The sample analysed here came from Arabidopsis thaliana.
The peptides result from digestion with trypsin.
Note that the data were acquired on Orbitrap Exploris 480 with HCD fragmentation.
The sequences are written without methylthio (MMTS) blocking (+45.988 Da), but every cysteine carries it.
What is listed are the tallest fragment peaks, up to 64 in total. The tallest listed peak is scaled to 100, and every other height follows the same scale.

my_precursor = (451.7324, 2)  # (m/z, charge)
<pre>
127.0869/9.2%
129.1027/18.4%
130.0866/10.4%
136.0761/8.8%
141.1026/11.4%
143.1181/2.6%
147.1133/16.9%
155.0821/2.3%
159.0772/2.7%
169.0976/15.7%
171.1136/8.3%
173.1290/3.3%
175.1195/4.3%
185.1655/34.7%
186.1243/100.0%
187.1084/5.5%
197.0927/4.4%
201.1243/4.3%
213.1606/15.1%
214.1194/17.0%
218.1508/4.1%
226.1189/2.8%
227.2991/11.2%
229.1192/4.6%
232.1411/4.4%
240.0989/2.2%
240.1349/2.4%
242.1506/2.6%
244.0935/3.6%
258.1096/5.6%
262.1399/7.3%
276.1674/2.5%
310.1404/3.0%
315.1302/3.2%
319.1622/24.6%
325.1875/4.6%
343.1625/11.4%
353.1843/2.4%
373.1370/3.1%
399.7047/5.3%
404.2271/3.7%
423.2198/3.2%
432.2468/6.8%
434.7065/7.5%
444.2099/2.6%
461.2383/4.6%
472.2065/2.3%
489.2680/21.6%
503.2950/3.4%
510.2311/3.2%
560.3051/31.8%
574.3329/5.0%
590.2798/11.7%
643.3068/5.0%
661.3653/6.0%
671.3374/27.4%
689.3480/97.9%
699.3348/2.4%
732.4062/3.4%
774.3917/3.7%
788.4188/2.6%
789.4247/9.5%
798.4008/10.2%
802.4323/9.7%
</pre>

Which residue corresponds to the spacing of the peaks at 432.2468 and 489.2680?
Delta = 57.0212; match: glycine (G) (residue mass 57.0215).

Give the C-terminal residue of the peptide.
Lysine (K)

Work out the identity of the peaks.
147.1133  y1
262.1399  y2
319.1622  y3
432.2468  y4
489.2680  y5
560.3051  y6
689.3480  y7
788.4188  y8
214.1194  b2
343.1625  b3
129.1027  y1-18
130.0866  y1-17
671.3374  y7-18
197.0927  b2-17
186.1243  a2
143.1181  int(GL-28)
171.1136  int(GL)
201.1243  int(VE-28)
229.1192  int(VE)
240.0989  int(EAG-18)
242.1506  int(AGL)
258.1096  int(EAG)

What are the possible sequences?
NVEAGLGDK
Match probability: 0.99

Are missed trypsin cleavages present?
Zero.

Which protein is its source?
Acetyl-coenzyme A synthetase, chloroplastic/glyoxysomal (ACS, B9DGD6), residues 174 to 182; the same sequence is also encoded elsewhere (other genes: 3).

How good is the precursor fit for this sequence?
The error is -0.3 ppm, given a calculated m/z of 451.7325.